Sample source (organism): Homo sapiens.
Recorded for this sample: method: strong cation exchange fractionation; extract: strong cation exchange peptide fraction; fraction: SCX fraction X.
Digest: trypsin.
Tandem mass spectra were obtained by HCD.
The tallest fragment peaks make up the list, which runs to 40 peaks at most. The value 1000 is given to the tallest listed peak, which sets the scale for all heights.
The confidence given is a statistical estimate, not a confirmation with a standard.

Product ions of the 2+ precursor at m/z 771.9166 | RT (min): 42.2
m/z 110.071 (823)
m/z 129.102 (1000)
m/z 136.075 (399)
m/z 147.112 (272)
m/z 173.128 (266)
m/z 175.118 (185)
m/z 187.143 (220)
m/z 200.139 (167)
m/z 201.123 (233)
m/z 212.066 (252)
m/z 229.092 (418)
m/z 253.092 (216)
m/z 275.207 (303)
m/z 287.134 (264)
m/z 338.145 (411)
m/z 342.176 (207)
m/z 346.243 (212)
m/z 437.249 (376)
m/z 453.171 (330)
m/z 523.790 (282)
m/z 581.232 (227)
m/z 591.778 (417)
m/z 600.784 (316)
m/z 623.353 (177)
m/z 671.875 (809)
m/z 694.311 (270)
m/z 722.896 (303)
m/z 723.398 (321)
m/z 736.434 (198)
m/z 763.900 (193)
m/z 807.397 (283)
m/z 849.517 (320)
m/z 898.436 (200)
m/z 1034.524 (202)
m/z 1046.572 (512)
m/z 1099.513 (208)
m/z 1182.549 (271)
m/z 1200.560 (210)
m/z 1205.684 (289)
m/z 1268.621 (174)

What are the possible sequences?
AEHDQLLLNYAKK
Estimated confidence: 0.99

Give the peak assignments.
129.10 is y(1)-H2O | 110.07 is imm H | 671.88 is y(11)(2+) | 338.15 is b(3) | 136.08 is imm Y | 453.17 is b(4) | 849.52 is y(7) | 275.21 is y(2) | 1205.68 is y(10) | 807.40 is b(7) | 147.11 is y(1) | 694.31 is b(6) | 581.23 is b(5) | 253.09 is int(HD) | 346.24 is y(3) | 1034.52 is b(9) | 736.43 is y(6) | 623.35 is y(5) | 1268.62 is b(11) | 200.14 is int(AK)

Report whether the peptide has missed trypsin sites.
1, on the C-terminal side of K12.

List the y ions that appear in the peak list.
y1, y2, y3, y5, y6, y7, y10 and y11.